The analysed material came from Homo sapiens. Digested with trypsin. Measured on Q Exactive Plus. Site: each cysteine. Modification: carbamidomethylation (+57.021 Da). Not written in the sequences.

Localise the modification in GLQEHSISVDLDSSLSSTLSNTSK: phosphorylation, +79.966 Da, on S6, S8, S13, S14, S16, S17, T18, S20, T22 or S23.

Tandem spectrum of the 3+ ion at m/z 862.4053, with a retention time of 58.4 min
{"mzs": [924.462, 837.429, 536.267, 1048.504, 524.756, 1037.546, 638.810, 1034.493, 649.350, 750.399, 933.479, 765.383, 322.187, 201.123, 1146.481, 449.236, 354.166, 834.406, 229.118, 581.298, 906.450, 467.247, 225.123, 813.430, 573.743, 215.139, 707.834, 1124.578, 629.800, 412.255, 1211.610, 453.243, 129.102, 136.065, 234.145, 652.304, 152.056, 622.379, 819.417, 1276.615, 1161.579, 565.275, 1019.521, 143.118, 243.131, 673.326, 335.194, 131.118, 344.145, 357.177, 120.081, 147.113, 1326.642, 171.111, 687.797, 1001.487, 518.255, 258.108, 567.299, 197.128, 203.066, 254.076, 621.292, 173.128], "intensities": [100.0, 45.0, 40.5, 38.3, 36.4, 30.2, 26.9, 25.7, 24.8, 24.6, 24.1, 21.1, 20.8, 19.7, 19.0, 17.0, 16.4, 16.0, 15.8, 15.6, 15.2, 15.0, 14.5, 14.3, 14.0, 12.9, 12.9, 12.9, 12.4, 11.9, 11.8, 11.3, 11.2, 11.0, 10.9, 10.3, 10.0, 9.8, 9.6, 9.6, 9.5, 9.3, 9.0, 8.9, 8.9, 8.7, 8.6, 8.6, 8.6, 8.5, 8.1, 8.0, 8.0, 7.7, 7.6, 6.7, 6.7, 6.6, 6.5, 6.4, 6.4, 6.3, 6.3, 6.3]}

The modified site is S8, giving GLQEHSIS(+79.97)VDLDSSLSSTLSNTSK. It is S8, and not S6, that fits b6 at 652.304 and b7 at 765.383. S8 accounts for b10^2 at 573.743, b10 at 1146.481 and y12 at 1211.610, which S13 cannot do. There is a fit between b10^2 at 573.743, y11 at 1124.578 and b10 at 1146.481 and S8, and none between b10^2 at 573.743, y11 at 1124.578 and b10 at 1146.481 and S14.

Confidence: confident, 98%
Peak annotations: y9 = 924.462 | y8 = 837.429 | y5 = 536.267 | b10-H3PO4 = 1048.504 | b10-H3PO4^2 = 524.756 | y10 = 1037.546 | b12-H3PO4^2 = 638.810 | y6 = 649.350 | y7 = 750.399 | b9-H3PO4 = 933.479 | b7 = 765.383 | int SI = 201.123 | b10 = 1146.481 | y4 = 449.236 | b8-H3PO4 = 834.406 | int DL = 229.118 | b11-H3PO4^2 = 581.298 | y9-H2O = 906.450 | b9-H3PO4^2 = 467.247 | y4^2 = 225.123 | b10^2 = 573.743 | int TL = 215.139 | y11 = 1124.578 | y12 = 1211.610 | y1-H2O = 129.102 | y2 = 234.145 | b6 = 652.304 | y8-H2O = 819.417 | b12-H3PO4 = 1276.615 | b11-H3PO4 = 1161.579 | b5 = 565.275 | a2 = 143.118 | y3 = 335.194 | int DLD = 344.145 | y1 = 147.113 | y13 = 1326.642 | b2 = 171.111 | b12^2 = 687.797 | y5-H2O = 518.255 | int QE = 258.108 | int TL-H2O = 197.128 | int DS = 203.066 | int SI-CO = 173.128